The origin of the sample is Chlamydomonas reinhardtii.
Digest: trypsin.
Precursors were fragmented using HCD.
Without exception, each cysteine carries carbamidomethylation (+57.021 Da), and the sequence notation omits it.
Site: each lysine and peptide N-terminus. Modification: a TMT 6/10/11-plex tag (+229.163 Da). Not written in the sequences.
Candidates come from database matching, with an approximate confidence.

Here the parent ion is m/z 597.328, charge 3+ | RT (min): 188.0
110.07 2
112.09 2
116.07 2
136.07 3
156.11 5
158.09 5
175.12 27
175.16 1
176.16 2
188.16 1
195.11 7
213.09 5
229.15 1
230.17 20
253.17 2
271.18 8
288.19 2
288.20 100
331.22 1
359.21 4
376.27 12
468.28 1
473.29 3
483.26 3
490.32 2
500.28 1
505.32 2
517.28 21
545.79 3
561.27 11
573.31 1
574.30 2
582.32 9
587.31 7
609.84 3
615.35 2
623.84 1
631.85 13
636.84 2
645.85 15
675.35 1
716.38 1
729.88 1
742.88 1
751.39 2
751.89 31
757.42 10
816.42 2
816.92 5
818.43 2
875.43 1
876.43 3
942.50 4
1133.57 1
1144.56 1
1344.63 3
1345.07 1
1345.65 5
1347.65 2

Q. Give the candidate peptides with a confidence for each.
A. ESDKDGTVPDIR (confident, 99%)

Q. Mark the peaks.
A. 112.09 is imm(R-NH3), 158.09 is y(1)-NH3, 175.12 is y(1), 213.09 is internal PD, 230.17 is whole tag, 271.18 is y(2)-NH3, 288.20 is y(2), 331.22 is a(1), 359.21 is b(1), 473.29 is internal DK, 483.26 is y(4)-NH3, 500.28 is y(4), 517.28 is b(5)++, 545.79 is b(6)++, 561.27 is b(3), 582.32 is y(5)-NH3, 587.31 is b(7)-H2O++, 615.35 is y(9)++, 636.84 is b(8)-H2O++, 645.85 is b(8)++, 675.35 is internal SDKD, 716.38 is y(11)++, 742.88 is b(10)-H2O++, 751.89 is b(10)++, 757.42 is y(7)

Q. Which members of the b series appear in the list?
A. b1, b3, b5, b6, b8 and b10.

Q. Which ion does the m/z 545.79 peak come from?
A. That peak, m/z 545.79, is b(6)++: the first 6 residues (ESDKDG), charge 2+.